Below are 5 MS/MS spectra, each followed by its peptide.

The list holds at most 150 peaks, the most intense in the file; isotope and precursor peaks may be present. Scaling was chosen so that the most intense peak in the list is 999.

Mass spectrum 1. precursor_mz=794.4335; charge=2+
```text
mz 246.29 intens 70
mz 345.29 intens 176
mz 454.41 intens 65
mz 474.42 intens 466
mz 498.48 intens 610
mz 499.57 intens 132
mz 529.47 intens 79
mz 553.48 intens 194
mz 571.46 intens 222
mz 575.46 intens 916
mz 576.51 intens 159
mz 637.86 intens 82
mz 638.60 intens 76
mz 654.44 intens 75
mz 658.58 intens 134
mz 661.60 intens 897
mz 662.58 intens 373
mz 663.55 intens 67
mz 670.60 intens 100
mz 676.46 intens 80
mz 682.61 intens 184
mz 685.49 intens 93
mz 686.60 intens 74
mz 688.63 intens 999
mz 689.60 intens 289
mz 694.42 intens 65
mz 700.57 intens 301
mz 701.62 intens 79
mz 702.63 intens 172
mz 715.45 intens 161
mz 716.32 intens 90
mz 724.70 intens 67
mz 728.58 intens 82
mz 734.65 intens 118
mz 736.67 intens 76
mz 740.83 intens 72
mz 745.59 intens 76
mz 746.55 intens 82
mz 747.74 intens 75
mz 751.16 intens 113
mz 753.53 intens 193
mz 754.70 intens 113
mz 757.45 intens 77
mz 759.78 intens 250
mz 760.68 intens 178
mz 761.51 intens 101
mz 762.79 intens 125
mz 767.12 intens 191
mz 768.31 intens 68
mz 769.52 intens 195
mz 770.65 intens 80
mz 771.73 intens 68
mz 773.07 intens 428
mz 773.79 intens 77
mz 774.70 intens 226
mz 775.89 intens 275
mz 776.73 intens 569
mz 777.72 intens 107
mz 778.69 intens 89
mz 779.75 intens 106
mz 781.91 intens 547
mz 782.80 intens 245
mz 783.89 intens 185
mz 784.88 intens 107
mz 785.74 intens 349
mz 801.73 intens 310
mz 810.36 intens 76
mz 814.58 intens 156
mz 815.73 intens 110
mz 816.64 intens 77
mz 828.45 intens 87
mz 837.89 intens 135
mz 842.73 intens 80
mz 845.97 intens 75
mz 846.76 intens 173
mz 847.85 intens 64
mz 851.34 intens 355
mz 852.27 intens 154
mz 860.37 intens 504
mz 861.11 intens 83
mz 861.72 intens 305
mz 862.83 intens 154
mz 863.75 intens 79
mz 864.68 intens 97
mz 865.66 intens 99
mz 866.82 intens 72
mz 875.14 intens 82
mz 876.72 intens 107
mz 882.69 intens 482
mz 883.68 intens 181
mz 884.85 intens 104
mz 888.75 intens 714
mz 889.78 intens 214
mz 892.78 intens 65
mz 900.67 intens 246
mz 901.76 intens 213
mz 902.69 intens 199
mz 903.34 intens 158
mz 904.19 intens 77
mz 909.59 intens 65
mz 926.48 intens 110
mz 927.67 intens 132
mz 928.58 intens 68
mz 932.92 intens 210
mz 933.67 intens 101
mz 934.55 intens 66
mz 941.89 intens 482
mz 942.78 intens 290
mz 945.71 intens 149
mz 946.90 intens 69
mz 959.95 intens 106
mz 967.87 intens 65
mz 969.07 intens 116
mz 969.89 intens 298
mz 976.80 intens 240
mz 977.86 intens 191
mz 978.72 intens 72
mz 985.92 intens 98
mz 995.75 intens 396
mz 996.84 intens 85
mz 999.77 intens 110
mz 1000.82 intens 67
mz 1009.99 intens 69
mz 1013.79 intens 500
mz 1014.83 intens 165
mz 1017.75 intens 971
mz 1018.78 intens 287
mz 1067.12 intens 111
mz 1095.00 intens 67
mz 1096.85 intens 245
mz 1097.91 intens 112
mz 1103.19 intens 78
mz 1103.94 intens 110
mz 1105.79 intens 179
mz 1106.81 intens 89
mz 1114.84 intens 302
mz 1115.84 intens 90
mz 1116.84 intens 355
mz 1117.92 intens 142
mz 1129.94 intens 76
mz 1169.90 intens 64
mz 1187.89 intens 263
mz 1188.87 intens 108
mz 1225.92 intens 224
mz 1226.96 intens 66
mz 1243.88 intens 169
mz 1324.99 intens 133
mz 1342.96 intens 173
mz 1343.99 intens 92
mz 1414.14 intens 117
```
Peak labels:
ion	m/z
y2	246.29
y3	345.29
y4	474.42
y5	575.46
y6	688.63
y7	801.73
y8	888.75
y9	1017.75
y10	1116.84
y11	1187.89
b6	571.46
b7	700.57
b9	900.67
b10	1013.79
b11	1114.84
b12	1243.88
b13	1342.96
y6-H2O	670.60
y9-H2O	999.77
y11-H2O	1169.90
b5-H2O	454.41
b6-H2O	553.48
b7-H2O	682.61
b9-H2O	882.69
b10-H2O	995.75
b11-H2O	1096.85
b12-H2O	1225.92
b13-H2O	1324.99
prec-H2O^2	785.74
y5 13C	576.51
y6 13C	689.60
b7 13C	701.62
b9-H2O 13C	883.68
y8 13C	889.78
b10-H2O 13C	996.84
b10 13C	1014.83
y9 13C	1018.78
b11-H2O 13C	1097.91
b11 13C	1115.84
y10 13C	1117.92
y11 13C	1188.87
b12-H2O 13C	1226.96
b13 13C	1343.99
Suggested sequence: GTLEAVESILTEVAR, probability 99%

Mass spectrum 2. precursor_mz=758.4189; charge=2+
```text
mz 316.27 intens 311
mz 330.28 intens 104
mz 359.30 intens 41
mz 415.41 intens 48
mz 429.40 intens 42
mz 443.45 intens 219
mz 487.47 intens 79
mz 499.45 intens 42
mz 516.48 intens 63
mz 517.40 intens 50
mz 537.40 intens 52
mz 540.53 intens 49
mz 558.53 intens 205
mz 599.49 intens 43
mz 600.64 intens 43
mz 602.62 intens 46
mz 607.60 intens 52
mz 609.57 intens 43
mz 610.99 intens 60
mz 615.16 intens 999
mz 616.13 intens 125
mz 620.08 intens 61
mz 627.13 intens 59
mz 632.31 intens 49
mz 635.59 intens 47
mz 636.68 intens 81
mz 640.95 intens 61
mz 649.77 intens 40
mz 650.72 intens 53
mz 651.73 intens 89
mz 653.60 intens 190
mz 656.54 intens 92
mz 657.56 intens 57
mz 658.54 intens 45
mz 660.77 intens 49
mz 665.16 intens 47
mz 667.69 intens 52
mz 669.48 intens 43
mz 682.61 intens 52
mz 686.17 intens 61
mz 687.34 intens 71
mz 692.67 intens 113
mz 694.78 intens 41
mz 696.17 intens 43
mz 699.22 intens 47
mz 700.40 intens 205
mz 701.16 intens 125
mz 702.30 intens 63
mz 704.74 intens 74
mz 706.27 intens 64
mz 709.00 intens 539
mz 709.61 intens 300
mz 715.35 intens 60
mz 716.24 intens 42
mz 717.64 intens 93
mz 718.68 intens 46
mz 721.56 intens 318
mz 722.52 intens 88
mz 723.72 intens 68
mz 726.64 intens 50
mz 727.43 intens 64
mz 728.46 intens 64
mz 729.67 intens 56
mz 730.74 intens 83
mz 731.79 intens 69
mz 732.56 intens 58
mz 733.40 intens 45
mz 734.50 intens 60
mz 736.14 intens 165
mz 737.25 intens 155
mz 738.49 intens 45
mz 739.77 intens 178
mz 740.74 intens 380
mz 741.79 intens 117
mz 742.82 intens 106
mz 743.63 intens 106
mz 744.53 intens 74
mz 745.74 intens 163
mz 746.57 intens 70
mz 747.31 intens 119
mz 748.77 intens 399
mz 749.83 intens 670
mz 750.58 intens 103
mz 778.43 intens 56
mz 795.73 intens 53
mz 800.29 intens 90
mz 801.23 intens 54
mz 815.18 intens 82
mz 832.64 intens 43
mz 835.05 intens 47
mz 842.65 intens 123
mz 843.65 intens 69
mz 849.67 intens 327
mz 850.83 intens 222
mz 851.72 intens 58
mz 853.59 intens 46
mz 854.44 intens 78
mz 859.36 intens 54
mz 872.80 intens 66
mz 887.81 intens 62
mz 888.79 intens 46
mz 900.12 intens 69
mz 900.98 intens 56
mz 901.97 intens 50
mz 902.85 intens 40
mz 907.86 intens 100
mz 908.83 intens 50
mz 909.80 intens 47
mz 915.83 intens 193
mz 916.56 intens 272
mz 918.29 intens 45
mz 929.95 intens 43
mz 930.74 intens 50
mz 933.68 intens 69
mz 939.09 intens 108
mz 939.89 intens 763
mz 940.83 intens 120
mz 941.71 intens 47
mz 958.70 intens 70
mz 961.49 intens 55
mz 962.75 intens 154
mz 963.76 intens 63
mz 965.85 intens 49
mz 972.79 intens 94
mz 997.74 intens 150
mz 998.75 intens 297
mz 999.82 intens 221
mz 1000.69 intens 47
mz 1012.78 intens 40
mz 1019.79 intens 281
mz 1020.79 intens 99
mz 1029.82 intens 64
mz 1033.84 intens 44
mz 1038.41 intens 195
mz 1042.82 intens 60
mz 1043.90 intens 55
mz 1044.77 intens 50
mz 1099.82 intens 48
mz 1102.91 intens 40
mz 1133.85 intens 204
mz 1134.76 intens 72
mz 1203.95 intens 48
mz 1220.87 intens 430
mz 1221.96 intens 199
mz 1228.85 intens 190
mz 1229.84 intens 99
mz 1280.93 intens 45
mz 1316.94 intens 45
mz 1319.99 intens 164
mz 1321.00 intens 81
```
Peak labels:
ion	m/z
y4	487.47
y5	558.53
y6	721.56
y7	849.67
y8	962.75
y9	1019.79
y10	1133.85
y11	1220.87
y12	1319.99
y13^2	709.00
b8	795.73
b9	958.70
b10	1029.82
b12	1228.85
y5-H2O	540.53
y7-NH3	832.64
b6-NH3	537.40
b10-NH3	1012.78
prec-H2O^2	749.83
y6 13C	722.52
y7 13C	850.83
y8 13C	963.76
y9 13C	1020.79
y10 13C	1134.76
y11 13C	1221.96
b12 13C	1229.84
y12 13C	1321.00
Suggested sequence: VPVSNGLQYAQALR, probability 99%

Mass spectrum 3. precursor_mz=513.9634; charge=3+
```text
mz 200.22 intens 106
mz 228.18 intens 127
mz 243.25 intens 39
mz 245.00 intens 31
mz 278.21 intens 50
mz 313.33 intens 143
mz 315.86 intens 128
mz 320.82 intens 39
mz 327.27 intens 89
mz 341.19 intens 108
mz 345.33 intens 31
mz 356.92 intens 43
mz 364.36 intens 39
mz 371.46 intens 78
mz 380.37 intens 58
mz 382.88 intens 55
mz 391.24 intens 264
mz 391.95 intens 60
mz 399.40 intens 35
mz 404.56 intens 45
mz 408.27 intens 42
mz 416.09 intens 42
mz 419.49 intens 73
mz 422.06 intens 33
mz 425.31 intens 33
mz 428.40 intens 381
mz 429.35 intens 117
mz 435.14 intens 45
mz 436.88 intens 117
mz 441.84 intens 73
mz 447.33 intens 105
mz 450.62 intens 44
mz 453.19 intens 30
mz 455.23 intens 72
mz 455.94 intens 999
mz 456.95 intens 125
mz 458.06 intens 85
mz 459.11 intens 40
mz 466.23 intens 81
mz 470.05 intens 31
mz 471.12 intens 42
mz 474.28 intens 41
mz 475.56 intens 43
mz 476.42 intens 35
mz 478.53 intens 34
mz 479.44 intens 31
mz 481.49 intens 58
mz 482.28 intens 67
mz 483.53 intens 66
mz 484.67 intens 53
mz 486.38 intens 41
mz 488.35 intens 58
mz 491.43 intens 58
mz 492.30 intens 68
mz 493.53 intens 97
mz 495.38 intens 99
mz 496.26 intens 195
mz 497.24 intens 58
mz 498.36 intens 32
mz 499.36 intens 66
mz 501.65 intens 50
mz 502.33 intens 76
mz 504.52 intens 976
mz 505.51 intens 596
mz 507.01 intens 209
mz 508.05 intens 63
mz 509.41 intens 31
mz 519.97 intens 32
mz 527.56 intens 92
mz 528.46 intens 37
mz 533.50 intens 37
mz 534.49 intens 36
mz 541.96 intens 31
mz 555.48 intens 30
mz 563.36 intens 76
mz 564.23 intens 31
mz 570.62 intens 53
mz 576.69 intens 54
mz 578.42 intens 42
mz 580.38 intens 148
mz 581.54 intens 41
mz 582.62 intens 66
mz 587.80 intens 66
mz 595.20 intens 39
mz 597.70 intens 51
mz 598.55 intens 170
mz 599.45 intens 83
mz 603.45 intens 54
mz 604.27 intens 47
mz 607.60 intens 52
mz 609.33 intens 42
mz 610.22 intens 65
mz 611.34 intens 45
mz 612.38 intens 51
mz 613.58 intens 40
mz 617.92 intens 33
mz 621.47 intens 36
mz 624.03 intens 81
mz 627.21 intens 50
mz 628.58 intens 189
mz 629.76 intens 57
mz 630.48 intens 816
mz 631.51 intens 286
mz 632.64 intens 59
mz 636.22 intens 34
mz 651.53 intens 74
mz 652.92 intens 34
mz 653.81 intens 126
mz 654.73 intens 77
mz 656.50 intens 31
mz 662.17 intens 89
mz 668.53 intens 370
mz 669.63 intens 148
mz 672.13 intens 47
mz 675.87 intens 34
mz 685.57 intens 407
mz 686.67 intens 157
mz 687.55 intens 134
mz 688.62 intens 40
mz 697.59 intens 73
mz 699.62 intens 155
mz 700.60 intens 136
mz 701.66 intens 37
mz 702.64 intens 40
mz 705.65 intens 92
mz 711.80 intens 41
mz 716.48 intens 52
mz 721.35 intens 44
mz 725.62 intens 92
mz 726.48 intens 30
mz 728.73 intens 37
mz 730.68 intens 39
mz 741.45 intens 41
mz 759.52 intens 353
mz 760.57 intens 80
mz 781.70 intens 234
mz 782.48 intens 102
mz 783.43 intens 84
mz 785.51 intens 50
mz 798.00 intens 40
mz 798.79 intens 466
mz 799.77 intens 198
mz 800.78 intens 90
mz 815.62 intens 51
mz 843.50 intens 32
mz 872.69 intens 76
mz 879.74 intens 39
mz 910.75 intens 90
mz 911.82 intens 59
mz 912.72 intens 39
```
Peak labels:
ion	m/z
y6	630.48
y6^2	315.86
y7	759.52
y8^2	436.88
y9^2	493.53
b5	555.48
b6	668.53
b7	781.70
b7^2	391.24
b8	910.75
b8^2	455.94
b9^2	504.52
y6 13C	631.51
b6 13C	669.63
y7 13C	760.57
b8 13C	911.82
Suggested sequence: RITSPLLEPASVEK, probability 99%

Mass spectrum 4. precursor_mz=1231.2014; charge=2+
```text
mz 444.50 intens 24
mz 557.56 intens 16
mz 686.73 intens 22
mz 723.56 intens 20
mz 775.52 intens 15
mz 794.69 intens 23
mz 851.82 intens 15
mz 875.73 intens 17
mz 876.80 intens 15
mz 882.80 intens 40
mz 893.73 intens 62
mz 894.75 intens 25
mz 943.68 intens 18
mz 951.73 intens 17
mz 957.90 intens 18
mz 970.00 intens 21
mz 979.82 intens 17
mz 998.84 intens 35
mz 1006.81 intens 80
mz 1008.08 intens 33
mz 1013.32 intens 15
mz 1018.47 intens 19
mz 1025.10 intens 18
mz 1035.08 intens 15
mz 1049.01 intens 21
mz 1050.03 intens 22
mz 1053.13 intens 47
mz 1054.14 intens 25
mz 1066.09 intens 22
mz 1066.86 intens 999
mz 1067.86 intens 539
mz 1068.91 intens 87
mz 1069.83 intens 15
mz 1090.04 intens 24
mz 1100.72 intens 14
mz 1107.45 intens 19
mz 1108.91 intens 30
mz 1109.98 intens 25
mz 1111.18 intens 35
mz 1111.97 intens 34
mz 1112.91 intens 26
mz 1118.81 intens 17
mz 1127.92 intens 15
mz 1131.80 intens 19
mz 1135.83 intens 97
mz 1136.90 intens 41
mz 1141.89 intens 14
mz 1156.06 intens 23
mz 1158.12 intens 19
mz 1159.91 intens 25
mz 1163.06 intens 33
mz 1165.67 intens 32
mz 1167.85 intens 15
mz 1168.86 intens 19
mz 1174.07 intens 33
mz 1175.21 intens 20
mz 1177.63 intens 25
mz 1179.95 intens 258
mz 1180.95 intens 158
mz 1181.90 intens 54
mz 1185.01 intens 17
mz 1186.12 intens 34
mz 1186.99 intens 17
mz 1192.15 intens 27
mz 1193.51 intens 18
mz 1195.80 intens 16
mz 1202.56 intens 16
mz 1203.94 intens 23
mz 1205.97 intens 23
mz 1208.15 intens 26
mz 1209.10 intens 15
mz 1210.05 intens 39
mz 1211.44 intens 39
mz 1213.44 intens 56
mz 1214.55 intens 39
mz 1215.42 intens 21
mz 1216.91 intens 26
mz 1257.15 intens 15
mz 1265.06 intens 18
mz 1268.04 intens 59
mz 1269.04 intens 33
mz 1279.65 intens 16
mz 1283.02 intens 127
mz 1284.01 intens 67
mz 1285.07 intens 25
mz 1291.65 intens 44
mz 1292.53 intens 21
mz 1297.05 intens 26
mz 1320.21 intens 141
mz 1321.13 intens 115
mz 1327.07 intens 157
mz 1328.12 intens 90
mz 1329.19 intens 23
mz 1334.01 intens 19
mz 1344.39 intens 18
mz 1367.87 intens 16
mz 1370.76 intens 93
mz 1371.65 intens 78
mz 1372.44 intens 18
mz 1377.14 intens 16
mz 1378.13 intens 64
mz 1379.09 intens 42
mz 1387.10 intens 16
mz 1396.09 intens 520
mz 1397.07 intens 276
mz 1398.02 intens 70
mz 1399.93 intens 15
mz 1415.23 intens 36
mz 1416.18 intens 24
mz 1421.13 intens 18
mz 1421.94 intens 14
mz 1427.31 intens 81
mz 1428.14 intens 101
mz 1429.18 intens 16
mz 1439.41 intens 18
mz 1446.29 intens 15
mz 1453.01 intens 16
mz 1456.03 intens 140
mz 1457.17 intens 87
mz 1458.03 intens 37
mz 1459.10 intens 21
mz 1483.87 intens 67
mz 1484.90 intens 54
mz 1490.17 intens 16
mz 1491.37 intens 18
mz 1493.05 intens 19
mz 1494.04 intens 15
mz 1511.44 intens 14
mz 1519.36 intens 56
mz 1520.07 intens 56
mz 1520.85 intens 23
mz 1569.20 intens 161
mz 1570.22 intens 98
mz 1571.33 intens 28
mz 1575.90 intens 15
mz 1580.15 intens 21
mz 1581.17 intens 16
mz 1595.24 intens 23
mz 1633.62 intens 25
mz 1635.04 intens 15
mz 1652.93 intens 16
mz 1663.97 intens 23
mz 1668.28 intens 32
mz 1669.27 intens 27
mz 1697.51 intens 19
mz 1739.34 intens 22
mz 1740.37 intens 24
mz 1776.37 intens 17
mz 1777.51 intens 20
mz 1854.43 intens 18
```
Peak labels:
ion	m/z
y4	444.50
y6	686.73
y8	882.80
y10	1066.86
y11	1179.95
y12	1327.07
y13	1456.03
y14	1569.20
y15	1668.28
y16	1739.34
b8	794.69
b9	893.73
b10	1006.81
b11	1135.83
b12	1283.02
b13	1396.09
b15	1580.15
b9 13C	894.75
y10 13C	1067.86
b11 13C	1136.90
y11 13C	1180.95
b12 13C	1284.01
y12 13C	1328.12
b13 13C	1397.07
y13 13C	1457.17
y14 13C	1570.22
b15 13C	1581.17
y15 13C	1669.27
y16 13C	1740.37
Suggested sequence: GVQPLLDAVIEFLPSPVELPSIK, probability 99%

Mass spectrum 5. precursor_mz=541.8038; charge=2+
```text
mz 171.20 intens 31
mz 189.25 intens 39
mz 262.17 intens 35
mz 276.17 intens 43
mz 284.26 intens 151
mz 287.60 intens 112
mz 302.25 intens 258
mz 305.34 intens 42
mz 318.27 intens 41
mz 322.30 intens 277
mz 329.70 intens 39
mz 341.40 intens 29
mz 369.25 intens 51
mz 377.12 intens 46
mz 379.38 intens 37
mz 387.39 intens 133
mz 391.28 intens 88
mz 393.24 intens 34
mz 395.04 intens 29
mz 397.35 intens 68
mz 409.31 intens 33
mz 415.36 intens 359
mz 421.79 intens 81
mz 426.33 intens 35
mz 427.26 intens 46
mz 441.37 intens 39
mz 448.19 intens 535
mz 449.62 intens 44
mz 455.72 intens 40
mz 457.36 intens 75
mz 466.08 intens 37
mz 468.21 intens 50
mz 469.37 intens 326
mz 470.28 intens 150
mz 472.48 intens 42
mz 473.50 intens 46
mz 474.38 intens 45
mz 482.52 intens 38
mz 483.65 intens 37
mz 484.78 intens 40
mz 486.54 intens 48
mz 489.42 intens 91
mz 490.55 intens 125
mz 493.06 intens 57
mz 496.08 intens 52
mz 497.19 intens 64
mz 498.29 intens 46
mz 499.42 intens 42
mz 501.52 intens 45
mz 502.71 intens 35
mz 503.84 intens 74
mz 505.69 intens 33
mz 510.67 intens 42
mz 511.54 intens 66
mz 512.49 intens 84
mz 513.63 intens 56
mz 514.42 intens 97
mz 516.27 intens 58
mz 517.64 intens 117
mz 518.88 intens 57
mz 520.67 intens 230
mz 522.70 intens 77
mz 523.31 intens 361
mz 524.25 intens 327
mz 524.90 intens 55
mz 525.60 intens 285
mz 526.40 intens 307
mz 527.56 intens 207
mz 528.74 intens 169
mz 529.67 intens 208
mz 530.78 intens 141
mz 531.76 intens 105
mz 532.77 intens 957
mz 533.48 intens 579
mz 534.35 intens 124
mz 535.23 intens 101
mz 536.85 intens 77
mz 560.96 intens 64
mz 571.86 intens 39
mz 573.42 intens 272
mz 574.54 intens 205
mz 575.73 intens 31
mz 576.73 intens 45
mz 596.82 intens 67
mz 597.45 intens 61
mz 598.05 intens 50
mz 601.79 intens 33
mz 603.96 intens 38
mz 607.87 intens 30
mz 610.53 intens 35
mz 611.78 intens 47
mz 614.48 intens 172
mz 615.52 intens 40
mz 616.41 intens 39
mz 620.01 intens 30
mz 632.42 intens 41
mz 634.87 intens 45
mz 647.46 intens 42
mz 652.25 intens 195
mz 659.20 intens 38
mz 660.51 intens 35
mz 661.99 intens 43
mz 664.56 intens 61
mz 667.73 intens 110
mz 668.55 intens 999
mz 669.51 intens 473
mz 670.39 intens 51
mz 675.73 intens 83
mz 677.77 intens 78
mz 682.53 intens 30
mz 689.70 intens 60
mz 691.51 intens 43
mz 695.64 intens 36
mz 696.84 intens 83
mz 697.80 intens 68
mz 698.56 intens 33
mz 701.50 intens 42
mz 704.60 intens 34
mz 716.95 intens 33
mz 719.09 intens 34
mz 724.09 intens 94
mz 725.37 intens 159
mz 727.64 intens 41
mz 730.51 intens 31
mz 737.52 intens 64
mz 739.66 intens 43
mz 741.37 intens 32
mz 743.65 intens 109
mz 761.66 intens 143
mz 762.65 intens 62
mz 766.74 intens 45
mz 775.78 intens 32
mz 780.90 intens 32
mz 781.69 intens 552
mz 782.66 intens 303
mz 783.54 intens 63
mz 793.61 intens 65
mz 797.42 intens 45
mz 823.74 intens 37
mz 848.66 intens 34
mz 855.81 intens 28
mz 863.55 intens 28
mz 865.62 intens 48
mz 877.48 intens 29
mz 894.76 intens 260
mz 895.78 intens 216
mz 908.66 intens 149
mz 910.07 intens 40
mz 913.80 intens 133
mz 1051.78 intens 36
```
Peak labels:
ion	m/z
y2	322.30
y3	469.37
y5	668.55
y6	781.69
y6^2	391.28
y7	894.76
y7^2	448.19
b2	189.25
b3	302.25
b4	415.36
b6	614.48
b7	761.66
b8	908.66
b2-H2O	171.20
b3-H2O	284.26
b4-H2O	397.35
b5-NH3	526.40
b6-NH3	597.45
a4	387.39
prec-H2O^2	532.77
b6 13C	615.52
y5 13C	669.51
b7 13C	762.65
y6 13C	782.66
Suggested sequence: STLIQAFFR, probability 99%

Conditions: The biological material was derived from Selaginella moellendorffii. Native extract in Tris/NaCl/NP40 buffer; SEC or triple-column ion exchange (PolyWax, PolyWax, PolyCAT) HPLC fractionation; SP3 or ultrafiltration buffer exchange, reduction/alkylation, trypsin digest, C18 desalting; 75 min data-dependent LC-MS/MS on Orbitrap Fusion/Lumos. The protease used was trypsin. Acquisition instrument: Orbitrap Fusion Lumos. Low-resolution MS/MS; allow 0.5 m/z on fragment masses.